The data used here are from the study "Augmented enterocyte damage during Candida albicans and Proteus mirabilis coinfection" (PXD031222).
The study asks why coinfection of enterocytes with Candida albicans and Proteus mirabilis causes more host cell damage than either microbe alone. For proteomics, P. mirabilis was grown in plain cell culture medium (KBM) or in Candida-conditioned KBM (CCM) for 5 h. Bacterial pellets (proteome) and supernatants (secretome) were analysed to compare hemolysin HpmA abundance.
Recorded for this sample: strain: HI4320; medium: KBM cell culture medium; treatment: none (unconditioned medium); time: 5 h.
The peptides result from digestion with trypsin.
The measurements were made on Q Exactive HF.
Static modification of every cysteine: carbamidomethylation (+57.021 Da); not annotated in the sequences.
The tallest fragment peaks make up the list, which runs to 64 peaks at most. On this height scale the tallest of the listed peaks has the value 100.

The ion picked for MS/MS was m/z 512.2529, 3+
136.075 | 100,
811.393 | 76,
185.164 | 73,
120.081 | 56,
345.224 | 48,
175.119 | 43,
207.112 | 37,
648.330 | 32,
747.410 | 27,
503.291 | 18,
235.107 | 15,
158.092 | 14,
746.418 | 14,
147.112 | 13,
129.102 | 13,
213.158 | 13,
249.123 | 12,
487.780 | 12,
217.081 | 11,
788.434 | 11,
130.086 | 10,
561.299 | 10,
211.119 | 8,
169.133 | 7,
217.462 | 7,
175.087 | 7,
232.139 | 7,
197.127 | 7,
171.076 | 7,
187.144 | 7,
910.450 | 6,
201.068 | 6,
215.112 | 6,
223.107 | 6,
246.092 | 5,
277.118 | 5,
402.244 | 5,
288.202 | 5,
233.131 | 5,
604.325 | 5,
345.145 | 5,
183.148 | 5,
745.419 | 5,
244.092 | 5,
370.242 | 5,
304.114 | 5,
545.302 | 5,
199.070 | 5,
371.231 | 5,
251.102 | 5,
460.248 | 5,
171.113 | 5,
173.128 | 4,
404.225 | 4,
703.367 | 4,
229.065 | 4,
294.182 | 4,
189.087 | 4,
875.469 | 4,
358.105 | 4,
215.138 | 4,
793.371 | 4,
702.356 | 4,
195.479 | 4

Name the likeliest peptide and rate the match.
1) MNEADARPTNFIR [99%]

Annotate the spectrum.
immonium F (120.08); y1 (175.12); y6 (747.41); y1-NH3 (158.09); y8++ (487.78); b2 (246.09); y2 (288.20); y9++ (545.30); b2-NH3 (229.07); b3-NH3 (358.11); y12++ (702.36)
Apparently also in the isolation window: LVYSTDIGR (2+), giving b2 (213.16); y2 (232.14); y3 (345.22); y4 (460.25); y5 (561.30); y6 (648.33); y7 (811.39)